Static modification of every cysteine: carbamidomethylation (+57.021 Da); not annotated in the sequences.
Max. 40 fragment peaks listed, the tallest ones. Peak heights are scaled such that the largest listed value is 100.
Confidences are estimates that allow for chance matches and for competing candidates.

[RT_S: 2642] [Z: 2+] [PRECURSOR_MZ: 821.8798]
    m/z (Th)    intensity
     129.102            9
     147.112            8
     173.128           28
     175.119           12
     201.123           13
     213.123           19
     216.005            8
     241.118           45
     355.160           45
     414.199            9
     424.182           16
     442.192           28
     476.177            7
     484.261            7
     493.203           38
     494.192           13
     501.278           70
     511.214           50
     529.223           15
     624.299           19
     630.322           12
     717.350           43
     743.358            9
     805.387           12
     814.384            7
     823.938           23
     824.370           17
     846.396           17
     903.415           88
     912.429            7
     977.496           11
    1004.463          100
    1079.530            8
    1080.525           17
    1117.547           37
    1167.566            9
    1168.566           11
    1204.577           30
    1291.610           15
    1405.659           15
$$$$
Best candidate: TVEM[+15.9949]SPAYTEEELK
Match confidence: 60%
Also possible: n/a
Neutral mass: 1641.745 Da
Fragment assignments:
173.128	a2
201.123	b2
129.102	y1-H2O
1079.530	y9
147.112	y1

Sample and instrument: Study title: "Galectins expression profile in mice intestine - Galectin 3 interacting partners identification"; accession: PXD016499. The biological source of the sample is Mus musculus. Experimental condition: strain: C57BL/6; material: jejunum enterocytes. Digestion: trypsin. Fragmentation = HCD.